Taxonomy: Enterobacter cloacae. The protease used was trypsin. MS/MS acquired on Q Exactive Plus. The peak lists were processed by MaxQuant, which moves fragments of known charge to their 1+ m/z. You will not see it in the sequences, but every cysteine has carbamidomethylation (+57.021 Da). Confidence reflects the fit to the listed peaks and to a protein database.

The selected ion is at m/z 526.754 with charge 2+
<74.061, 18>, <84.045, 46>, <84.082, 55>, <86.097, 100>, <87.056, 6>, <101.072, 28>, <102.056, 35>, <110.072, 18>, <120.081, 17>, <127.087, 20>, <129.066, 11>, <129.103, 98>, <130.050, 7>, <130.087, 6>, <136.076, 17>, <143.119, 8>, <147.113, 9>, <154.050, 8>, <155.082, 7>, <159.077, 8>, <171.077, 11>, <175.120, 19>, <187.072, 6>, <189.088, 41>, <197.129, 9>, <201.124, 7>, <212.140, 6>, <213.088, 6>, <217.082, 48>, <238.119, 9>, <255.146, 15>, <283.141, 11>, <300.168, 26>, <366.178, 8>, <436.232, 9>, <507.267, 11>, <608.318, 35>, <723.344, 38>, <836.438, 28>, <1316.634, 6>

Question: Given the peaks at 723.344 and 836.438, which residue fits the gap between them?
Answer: Peak-to-peak difference 113.094; matches leucine or isoleucine (L/I), residue mass 113.084.

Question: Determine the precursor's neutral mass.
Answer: Subtract 1.00728 from the m/z and multiply the result by 2: 1051.493 Da.

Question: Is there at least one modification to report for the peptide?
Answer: No modifications to list.

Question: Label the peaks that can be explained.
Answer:
- 175.12: y(1) +R
- 436.23: y(3) +FN
- 507.27: y(4) +A
- 608.32: y(5) +T
- 723.34: y(6) +D
- 836.44: y(7) +L
- 217.08: b(2) +SE
- 189.09: a(2)
- 74.06: immonium T
- 84.05: immonium E-H2O
- 86.10: immonium L/I
- 87.06: immonium N
- 102.06: immonium E
- 120.08: immonium F

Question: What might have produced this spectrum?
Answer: SELDTAFNR, very strong, 99%

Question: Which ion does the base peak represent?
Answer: m/z 86.097 is identified as immonium L/I, representing the immonium ion of leucine or isoleucine.